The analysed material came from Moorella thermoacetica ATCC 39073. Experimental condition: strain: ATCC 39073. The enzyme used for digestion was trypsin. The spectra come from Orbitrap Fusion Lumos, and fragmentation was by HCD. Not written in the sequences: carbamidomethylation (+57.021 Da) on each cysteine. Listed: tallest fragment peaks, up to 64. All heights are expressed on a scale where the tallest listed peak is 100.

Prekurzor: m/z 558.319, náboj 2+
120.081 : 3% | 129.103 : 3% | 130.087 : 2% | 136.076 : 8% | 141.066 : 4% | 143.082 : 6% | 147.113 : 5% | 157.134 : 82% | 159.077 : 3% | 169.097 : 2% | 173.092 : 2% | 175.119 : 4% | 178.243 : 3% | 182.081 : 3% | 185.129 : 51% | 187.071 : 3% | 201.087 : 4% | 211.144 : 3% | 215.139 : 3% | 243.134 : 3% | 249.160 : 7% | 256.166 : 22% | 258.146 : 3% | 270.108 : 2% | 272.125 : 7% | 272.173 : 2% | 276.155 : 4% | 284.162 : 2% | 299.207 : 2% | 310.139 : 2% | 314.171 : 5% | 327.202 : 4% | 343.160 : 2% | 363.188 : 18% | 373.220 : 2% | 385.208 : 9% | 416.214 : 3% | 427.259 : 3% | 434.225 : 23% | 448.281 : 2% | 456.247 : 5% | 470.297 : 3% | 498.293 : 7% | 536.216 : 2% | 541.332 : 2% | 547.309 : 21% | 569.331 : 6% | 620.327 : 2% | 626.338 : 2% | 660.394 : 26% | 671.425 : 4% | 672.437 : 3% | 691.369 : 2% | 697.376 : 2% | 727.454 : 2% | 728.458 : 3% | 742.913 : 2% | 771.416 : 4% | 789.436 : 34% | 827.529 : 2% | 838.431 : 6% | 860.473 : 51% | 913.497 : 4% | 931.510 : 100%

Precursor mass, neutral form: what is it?
Using (m/z − 1.00728) × 2, the mass is 1114.623 Da.

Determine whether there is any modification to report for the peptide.
Negative.

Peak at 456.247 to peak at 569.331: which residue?
Taking the difference yields 113.084, in agreement with leucine or isoleucine (L/I), residue mass 113.084.

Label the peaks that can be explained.
147.113: y1; 276.155: y2; 363.188: y3; 434.225: y4; 547.309: y5; 660.394: y6; 789.436: y7; 860.473: y8; 931.510: y9; 185.129: b2; 256.166: b3; 327.202: b4; 456.247: b5; 569.331: b6; 129.103: y1-H2O; 130.087: y1-NH3; 258.146: y2-H2O; 416.214: y4-H2O; 913.497: y9-H2O; 157.134: a2; 299.207: a4; 541.332: a6; 141.066: int(AS-H2O); 143.082: int(AA); 159.077: int(AS); 173.092: int(AE-CO); 201.087: int(AE); 215.139: int(EL-CO); 243.134: int(EL); 272.125: int(AAE); 314.171: int(AEL); 385.208: int(LAAE); 427.259: int(AELL)

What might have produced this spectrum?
{"ALAAELLASEK": "99%"}

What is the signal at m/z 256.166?
Ion b3 is the peak at m/z 256.166: the first 3 residues (ALA), charge 1+.

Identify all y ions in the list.
y1, y2, y3, y4, y5, y6, y7, y8 and y9.

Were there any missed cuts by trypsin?
Zero missed sites.